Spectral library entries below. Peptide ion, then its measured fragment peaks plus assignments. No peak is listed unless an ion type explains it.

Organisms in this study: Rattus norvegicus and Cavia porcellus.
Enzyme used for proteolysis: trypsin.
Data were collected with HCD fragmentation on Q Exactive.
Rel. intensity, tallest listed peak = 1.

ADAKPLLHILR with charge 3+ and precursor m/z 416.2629
88.040 <0.103> immonium D,
110.072 <1.000> immonium H,
158.093 <0.117> y1-NH3,
159.077 <0.258> a2,
175.120 <0.641> y1,
187.072 <0.177> b2,
269.677 <0.305> y4^2+,
271.177 <0.088> y2-NH3,
288.204 <0.307> y2,
324.229 <0.212> int. PLL,
364.236 <0.106> int. LLH,
401.288 <0.473> y3,
431.289 <0.231> y7^2+,
521.318 <0.163> y4-NH3,
538.348 <0.502> y4,
651.432 <0.426> y5,
764.516 <0.167> y6,
861.569 <0.396> y7
ID confidence: almost certain, 99%

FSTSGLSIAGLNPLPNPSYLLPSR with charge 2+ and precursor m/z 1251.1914
175.120 <0.164> y1,
183.150 <0.058> int. PL-CO,
185.092 <0.049> int. PS,
201.124 <0.070> int. LS,
211.145 <0.070> int. PL,
212.104 <0.101> int. NP,
235.106 <0.048> b2,
240.135 <0.061> int. SGL-H2O,
242.151 <0.060> int. IAG,
258.146 <0.085> int. SGL,
309.157 <0.047> int. PNP,
325.189 <0.054> int. LNP,
342.179 <0.104> y3-NH3,
348.157 <0.060> int. PSY,
359.205 <0.509> y3,
461.242 <0.068> int. PSYL,
472.291 <0.178> y4,
585.376 <0.097> y5,
662.312 <0.070> b7-H2O,
672.339 <0.098> int. PNPSYL,
748.441 <0.059> y6,
932.525 <0.329> y8,
1046.568 <0.070> y9,
1126.604 <0.059> y10-NH3,
1143.621 <0.842> y10,
1353.759 <1.000> y12,
1450.785 <0.114> y13-NH3,
1467.803 <0.420> y13,
1580.885 <0.094> y14,
1581.890 <0.104> y14 M+1,
1637.911 <0.381> y15,
1708.952 <0.354> y16,
1822.024 <0.061> y17
ID confidence: highly likely, 90%

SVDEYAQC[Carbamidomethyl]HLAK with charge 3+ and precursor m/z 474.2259
101.072 <0.073> immonium Q,
102.056 <0.066> immonium E,
110.072 <0.232> immonium H,
129.103 <0.390> y1-H2O,
130.087 <0.149> y1-NH3,
136.076 <0.589> immonium Y,
147.113 <0.208> y1,
159.113 <1.000> a2,
169.098 <0.030> b2-H2O,
187.109 <0.130> b2,
200.141 <0.034> y2-H2O,
201.124 <0.100> y2-NH3,
207.114 <0.062> int. YA-CO,
217.083 <0.208> int. DE-CO,
218.151 <0.095> y2,
235.108 <0.030> int. YA,
245.078 <0.221> int. DE,
251.151 <0.048> int. HL,
298.098 <0.074> int. C[Carbamidomethyl]H,
331.237 <0.037> y3,
408.142 <0.047> int. DEY,
411.182 <0.058> int. C[Carbamidomethyl]HL,
414.215 <0.030> y7^2+,
468.296 <0.048> y4,
497.195 <0.032> int. AQC[Carbamidomethyl]H,
628.326 <0.066> y5,
739.360 <0.047> y6-NH3,
756.387 <0.047> y6,
827.423 <0.099> y7
ID confidence: almost certain, 99%

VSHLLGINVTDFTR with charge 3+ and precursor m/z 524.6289
110.072 <0.464> immonium H,
120.081 <1.000> immonium F,
143.119 <0.264> int. LG-CO,
158.093 <0.153> y1-NH3,
169.098 <0.093> b2-H2O,
171.114 <0.166> int. LG,
173.129 <0.149> int. VT-CO,
175.120 <0.676> y1,
183.113 <0.122> int. VT-H2O,
187.109 <0.140> b2,
199.181 <0.296> int. LL-CO,
201.124 <0.211> int. VT,
217.082 <0.087> int. TD,
223.157 <0.095> int. HL-CO,
225.099 <0.113> int. SH,
227.177 <0.172> int. LL,
228.135 <0.098> int. IN,
249.125 <0.085> int. FT,
251.150 <0.170> int. HL,
259.140 <0.126> y2-NH3,
284.198 <0.108> int. LLG,
306.158 <0.091> b3-H2O,
324.168 <0.304> b3,
338.182 <0.163> int. SHL,
423.237 <0.617> y3,
437.254 <0.196> b4,
538.264 <0.500> y4,
550.333 <0.083> b5,
607.359 <0.348> b6,
639.311 <0.727> y5,
720.450 <0.142> b7,
738.379 <0.117> y6,
834.486 <0.113> b8
ID confidence: almost certain, 99%